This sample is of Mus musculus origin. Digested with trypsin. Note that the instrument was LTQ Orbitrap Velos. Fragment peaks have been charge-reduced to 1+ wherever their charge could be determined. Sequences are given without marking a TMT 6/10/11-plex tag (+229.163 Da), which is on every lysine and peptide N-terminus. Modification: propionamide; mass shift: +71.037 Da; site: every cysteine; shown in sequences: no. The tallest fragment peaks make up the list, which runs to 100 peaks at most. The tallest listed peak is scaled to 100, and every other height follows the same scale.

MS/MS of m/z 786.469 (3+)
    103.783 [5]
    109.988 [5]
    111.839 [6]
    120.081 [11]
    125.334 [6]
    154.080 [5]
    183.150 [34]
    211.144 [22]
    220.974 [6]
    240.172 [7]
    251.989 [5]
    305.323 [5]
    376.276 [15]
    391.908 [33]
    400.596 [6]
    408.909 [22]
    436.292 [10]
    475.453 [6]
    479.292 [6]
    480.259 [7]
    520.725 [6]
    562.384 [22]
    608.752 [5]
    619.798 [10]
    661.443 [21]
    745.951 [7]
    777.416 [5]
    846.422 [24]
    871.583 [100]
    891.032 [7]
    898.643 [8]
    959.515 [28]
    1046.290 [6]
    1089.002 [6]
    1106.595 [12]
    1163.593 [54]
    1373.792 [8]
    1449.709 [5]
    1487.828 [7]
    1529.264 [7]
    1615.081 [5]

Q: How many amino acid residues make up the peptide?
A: It contains 17 residues.

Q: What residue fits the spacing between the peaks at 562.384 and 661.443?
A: Delta = 99.059; match: valine (V) (residue mass 99.068).

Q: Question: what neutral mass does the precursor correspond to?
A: By the relation M = (m/z − 1.00728) × 3, M is 2356.385 Da.

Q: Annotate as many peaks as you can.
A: y1+ at 376.276, y3+ at 562.384, y4+ at 661.443, y6+ at 871.583, y6++ at 436.292, b5+ at 846.422, b6+ at 959.515, b8+ at 1163.593, PI-CO internal at 183.150, PI internal at 211.144, imm. F at 120.081

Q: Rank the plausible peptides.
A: VMQEEIFGPILPIVSVK
How sure: 99%

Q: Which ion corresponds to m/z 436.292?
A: That peak, m/z 436.292, is y6++: the last 6 residues (PIVSVK), charge 2+.

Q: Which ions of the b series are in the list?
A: b5, b6 and b8.

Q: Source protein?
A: Aldehyde dehydrogenase family 3 member A2 (Aldh3a2, P47740), residues 327 to 343 (shared; other genes: 2).